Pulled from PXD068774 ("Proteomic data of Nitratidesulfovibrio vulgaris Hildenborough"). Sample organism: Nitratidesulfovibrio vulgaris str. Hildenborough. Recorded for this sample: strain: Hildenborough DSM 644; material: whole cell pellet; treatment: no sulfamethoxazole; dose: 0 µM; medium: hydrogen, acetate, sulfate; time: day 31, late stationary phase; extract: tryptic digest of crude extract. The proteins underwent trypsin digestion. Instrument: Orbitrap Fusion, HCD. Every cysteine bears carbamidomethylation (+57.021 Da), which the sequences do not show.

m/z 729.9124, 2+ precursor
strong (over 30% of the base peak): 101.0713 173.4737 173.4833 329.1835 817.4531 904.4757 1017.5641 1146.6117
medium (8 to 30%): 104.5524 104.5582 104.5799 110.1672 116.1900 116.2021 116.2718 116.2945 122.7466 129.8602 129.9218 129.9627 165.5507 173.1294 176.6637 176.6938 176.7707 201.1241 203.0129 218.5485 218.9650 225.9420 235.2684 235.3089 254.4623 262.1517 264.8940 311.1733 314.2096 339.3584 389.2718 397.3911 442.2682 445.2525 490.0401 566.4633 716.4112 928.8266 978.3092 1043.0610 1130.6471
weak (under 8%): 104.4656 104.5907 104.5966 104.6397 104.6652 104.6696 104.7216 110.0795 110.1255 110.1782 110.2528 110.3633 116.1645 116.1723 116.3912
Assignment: LSQLLSDVLDLSR (near certain)
Modifications: none
Molecular formula: C63H111N17O22
Calculated monoisotopic mass: 1457.8090 Da
Explained intensity: 40%
Backbone bonds with an ion: 6 of 12
Protein: histidine kinase (DVU_2616, Q728I7)
Location: 659-671
Taxon: Nitratidesulfovibrio vulgaris
Neutral mass: 1457.810 Da
Stretches of unproven order: L1-S2, D7-L11, S12-R13
Annotated peaks: y2 = 262.1517, y7 = 817.4531, y8 = 904.4757, y9 = 1017.5641, y10 = 1130.6471, b2 = 201.1241, b3 = 329.1835, b4 = 442.2682, b3-H2O = 311.1733, a2 = 173.1294, LLS internal = 314.2096, immonium Q = 101.0713